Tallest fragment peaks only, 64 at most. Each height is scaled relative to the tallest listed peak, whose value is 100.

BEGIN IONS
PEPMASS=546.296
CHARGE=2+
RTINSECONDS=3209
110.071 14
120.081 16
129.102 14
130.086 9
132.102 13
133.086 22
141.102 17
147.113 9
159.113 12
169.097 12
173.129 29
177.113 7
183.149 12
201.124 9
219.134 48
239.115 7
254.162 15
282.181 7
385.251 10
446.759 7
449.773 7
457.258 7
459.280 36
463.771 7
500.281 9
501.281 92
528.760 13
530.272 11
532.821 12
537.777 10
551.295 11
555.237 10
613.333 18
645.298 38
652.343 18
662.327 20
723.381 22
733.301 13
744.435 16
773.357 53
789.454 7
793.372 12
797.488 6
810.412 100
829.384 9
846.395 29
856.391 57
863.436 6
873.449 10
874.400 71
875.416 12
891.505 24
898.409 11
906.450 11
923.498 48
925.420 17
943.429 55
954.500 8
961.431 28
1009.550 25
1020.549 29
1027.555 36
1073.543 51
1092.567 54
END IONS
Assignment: APLSATTQRF - 99%
Modifications: none | Chemical formula: C48H78N14O15 | Theoretical neutral mass: 1090.5771 Da | Bonds covered: 6 of 9 | Precursor neutral mass: 1090.577 Da | Residues the ladder does not order: T7-F10
Marked peaks:
- y(7), 810.412
- y(8), 923.498
- y(9), 1020.549
- y(6), 723.381
- y(5), 652.343
- a(2), 141.102
- F immonium, 120.081
- b(2), 169.097
- y(4), 551.295
- b(3), 282.181

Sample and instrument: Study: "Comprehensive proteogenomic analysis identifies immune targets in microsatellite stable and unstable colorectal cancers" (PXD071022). Biological source: Homo sapiens. Sample conditions: material: primary tumor tissue (colon); clinical group: gastrointestinal stromal tumor; extract: HLA class I peptides (W6/32 immunoprecipitation). No enzymatic digestion preceded the measurement of these peptides. What were the spectra measured on? Orbitrap Ascend.